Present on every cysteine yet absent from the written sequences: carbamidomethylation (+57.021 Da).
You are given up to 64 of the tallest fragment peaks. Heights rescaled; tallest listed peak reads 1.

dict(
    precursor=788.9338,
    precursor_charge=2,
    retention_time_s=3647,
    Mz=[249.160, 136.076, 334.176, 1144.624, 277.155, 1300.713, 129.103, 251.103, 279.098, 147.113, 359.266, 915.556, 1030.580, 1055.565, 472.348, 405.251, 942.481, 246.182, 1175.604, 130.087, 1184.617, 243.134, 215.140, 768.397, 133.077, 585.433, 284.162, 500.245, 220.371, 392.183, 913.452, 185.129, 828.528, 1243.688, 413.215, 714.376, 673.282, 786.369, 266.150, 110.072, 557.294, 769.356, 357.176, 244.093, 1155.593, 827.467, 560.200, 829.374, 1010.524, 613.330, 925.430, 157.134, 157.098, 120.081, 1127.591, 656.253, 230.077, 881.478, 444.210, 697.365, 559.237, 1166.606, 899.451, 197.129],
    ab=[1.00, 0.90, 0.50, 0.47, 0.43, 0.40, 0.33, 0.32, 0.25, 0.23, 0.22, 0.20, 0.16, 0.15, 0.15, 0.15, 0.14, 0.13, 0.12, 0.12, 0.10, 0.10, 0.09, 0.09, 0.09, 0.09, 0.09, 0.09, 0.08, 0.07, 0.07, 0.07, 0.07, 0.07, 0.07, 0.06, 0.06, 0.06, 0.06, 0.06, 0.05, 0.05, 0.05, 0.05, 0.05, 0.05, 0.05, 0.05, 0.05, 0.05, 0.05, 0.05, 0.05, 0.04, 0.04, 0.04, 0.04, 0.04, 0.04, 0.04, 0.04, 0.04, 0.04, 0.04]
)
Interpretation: YLGVNDSNELILVK (99%)
Elemental formula: C71H117N17O23
Monoisotopic mass: 1575.8508 Da
Cleavages seen: 10 of 13
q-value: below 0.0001
Source protein: Ryanodine receptor (RyR, Q24498)
Neutral mass: 1575.853 Da
Residues the ladder does not order: Y1-L2, S7-E9
Peak assignments:
a_2 249.160
imm. Y 136.076
b_3 334.176
y_10 1144.624
b_2 277.155
y_12 1300.713
y_1-H2O 129.103
y_1 147.113
y_3 359.266
y_8 915.556
y_9 1030.580
y_4 472.348
y_2 246.182
y_1-NH3 130.087
internal EL 243.134
internal EL-CO 215.140
y_5 585.433
y_11 1243.688
internal NEL 357.176
internal NE 244.093
internal GV 157.098
y_10-NH3 1127.591
internal ND 230.077
internal SNEL 444.210
Further peaks fit a co-eluting peptide: DYLELDLTLSHEK, 2+, precursor 788.40. Ions: b_2 279.098, b_3 392.183, y_3 413.215, y_4 500.245, y_5 613.330, y_6 714.376, y_7 827.467, y_10 1184.617

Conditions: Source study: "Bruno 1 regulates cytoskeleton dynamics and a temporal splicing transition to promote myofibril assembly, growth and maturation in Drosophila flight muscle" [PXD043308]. Sample: Drosophila melanogaster. Sample conditions: material: flight muscle. Proteolytic enzyme: trypsin. Instrument: Q Exactive HF; fragmentation: HCD.